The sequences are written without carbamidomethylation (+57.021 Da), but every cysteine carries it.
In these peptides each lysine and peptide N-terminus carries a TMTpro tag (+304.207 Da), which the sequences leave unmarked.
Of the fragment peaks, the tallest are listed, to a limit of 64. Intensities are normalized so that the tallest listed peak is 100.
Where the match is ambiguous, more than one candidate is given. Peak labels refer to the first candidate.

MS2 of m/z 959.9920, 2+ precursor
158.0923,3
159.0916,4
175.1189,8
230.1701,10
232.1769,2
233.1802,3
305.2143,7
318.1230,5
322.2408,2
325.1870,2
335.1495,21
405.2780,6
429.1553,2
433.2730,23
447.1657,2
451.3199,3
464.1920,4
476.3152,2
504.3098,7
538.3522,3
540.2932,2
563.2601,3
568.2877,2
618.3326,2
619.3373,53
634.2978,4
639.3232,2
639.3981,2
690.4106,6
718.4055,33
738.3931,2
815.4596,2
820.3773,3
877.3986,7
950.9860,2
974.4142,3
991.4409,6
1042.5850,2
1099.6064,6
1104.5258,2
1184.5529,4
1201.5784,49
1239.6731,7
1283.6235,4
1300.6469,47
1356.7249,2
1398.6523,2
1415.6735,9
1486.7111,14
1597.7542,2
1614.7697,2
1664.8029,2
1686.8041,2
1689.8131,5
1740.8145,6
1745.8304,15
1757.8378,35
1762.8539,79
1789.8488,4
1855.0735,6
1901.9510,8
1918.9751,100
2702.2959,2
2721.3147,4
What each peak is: 158.0923 y1-NH3; 159.0916 Imm-W; 175.1189 y1; 305.2143 whole tag; 318.1230 y2-NH3; 325.1870 internal PIN; 335.1495 y2; 405.2780 a1; 433.2730 b1; 447.1657 y3-NH3; 464.1920 y3; 476.3152 a2; 504.3098 b2; 563.2601 y4; 568.2877 internal PINGW; 619.3373 b3; 634.2978 y5; 639.3232 internal PINGWA; 690.4106 a4; 718.4055 b4; 815.4596 b5; 820.3773 y6; 877.3986 y7; 950.9860 p-H2O(2+); 974.4142 y8-NH3; 991.4409 y8; 1042.5850 b7; 1099.6064 b8; 1104.5258 y9; 1184.5529 y10-NH3; 1201.5784 y10; 1283.6235 y11-NH3; 1300.6469 y11; 1356.7249 b10; 1398.6523 y12-NH3; 1415.6735 y12; 1486.7111 y13; 1918.9751 p
Candidate peptides:
- QADVPINGWAVECR	near certain
Error: +0.1 ppm; Cleavages seen: 13 of 13; Protein: Propionyl-CoA carboxylase alpha chain, mitochondrial-like (LOC103048540, A0A9F2R0H1); Residues: 405-418

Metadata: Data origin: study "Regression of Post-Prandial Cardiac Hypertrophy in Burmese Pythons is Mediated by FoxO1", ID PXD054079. Derived from Python bivittatus. The digesting enzyme was trypsin. Data were collected on Q Exactive HF-X. These are deconvoluted peaks, so an ion of higher charge, the precursor included, can appear at its 1+ m/z.